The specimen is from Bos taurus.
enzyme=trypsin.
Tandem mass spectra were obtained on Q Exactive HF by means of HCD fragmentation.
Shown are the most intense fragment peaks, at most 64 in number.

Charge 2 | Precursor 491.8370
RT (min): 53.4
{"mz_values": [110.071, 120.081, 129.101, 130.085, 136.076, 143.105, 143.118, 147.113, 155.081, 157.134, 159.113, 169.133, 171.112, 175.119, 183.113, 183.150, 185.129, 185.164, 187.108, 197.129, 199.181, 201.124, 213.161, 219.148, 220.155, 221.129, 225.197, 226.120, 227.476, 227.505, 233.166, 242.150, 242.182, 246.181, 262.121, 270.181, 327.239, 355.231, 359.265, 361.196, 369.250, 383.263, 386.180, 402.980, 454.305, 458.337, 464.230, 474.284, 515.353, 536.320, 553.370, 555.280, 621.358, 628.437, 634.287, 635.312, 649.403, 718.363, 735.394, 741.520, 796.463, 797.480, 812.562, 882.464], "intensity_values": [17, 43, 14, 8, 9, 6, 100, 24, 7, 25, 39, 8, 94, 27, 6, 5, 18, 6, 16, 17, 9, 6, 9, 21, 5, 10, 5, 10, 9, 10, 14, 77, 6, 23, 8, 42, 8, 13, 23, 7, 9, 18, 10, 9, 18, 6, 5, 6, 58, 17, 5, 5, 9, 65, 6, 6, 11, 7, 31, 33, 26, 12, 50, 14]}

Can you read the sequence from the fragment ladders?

Precursor (2+) at m/z 491.8370: neutral mass 981.659 Da.

Reading from the C-terminal end, the y series starts at water plus a proton (19.018):
y1 147.113: +128.095 = K
y2 246.181: +99.068 = V
y3 359.265: +113.084 = L/I
y4 458.337: +99.072 = V
y5 515.353: +57.016 = G
y6 628.437: +113.084 = L/I
y7 741.520: +113.083 = L/I
y8 812.562: +71.042 = A
The last y ion falls 170.10 short of MH+, which corresponds to possibly A + V, or G + L/I

b series from the N-terminal end, starting value H+ (1.007):
b2 171.112: +170.105 = possibly A + V, or G + L/I
b3 242.150: +71.038 = A
b4 355.231: +113.081 = L/I

Reading, N- to C-terminus: <170.105>ALLGVLVK (unresolved stretches are given as masses). Mass does not tell L from I, so L stands for either.

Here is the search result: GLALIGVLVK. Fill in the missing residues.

The gap of 170.105 is GL, calculated 170.106.
Its calculated mass is 981.659 Da, and the precursor gives 981.659.

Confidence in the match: 99%
Ions assigned: 129.10 is y1-H2O, 130.09 is y1-NH3, 143.12 is a2, 147.11 is y1, 157.13 is internal LA-CO, 171.11 is b2, 185.13 is internal LA, 185.16 is internal VL-CO, 213.16 is internal VL, 242.15 is b3, 246.18 is y2, 270.18 is internal IGV, 327.24 is a4, 355.23 is b4, 359.27 is y3, 369.25 is internal GVLV, 383.26 is internal LIGV, 458.34 is y4, 515.35 is y5, 628.44 is y6, 741.52 is y7, 812.56 is y8